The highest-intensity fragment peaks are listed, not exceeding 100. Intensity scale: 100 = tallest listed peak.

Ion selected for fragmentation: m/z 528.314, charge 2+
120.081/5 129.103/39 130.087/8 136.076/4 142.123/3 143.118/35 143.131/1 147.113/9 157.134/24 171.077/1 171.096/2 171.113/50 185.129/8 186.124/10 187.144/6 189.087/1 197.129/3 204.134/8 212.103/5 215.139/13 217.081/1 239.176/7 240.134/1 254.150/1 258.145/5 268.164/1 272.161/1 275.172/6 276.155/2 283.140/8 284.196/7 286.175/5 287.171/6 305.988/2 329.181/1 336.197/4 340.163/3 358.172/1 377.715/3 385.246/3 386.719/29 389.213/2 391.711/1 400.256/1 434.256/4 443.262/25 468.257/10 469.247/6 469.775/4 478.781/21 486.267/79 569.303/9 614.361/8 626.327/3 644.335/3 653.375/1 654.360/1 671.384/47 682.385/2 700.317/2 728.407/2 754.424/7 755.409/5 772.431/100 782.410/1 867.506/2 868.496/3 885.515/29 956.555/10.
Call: VAITGKPNAGK (99%)
Monoisotopic mass: 1054.6135 Da
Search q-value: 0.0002
Marked peaks: y8 at 772.431, y5 at 486.267, b2 at 171.113, y7 at 671.384, y1-H2O at 129.103, a2 at 143.118, y8^2 at 386.719, y9 at 885.515, y9^2 at 443.262, internal AI-CO at 157.134, y10^2 at 478.781, internal IT at 215.139, y2-H2O at 186.124, y10 at 956.555, y1 at 147.113, internal AI at 185.129, internal PNA at 283.140, y1-NH3 at 130.087, y6 at 614.361, y2 at 204.134, y8-H2O at 754.424, b3 at 284.196, y3 at 275.172, internal IT-CO at 187.144, internal TGK at 287.171, internal AIT at 286.175, y8-NH3 at 755.409, y3-NH3 at 258.145, internal PN at 212.103, y10-H2O^2 at 469.775, y9-H2O^2 at 434.256, y7^2 at 336.197, y8-H2O^2 at 377.715, b4 at 385.246, internal PNAG at 340.163, internal IT-H2O at 197.129, y9-NH3 at 868.496, y4 at 389.213, y9-H2O at 867.506, internal ITGK at 400.256, internal AIT-H2O at 268.164, y7-NH3 at 654.360, internal ITG at 272.161, internal ITG-H2O at 254.150

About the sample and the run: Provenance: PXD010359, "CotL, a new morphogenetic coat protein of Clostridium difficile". The biological source of the sample is Clostridioides difficile 630. Conditions of this sample: strain: 630; material: spores; extract: total spore proteins, urea 8 M. The protease here was trypsin. Acquisition details: instrument Q Exactive HF, fragmentation HCD.